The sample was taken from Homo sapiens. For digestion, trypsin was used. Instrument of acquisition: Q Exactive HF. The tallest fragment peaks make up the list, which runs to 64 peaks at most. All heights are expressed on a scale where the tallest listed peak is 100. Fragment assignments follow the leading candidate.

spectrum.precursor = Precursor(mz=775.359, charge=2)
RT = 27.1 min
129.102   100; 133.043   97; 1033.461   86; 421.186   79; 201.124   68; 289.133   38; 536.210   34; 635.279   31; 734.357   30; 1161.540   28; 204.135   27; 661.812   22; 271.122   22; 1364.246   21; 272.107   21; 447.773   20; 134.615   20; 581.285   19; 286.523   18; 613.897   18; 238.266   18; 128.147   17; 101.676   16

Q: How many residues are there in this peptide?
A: The peptide is 15 residues long.

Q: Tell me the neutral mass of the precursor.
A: That works out to 1548.703 Da: (m/z − 1.00728) × 2.

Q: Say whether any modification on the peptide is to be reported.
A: Yes, carbamidomethylation on C3 and carbamidomethylation on C13.

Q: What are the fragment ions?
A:
y2+ +GK 204.135
y4+ +GC[Carbamidomethyl] 421.186
y5+ +D 536.210
y6+ +V 635.279
y7+ +V 734.357
y11+ 1033.461
y12++ +K 581.285
y1-H2O+ 129.102
a2+ 201.124
C[Carbamidomethyl]K internal 289.133
imm(C(cam)) 133.043

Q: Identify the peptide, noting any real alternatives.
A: DIC[Carbamidomethyl]KGGNAVVDGC[Carbamidomethyl]GK
Confidence: confident
Other possibilities: none

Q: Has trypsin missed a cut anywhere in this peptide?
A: Total missed: 1 (after K4).

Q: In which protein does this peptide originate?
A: Glutamate--cysteine ligase catalytic subunit (GCLC, P48506), residues 489 to 503.

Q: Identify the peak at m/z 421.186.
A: That peak, m/z 421.186, is y4+: the last 4 residues (GCGK), charge 1+.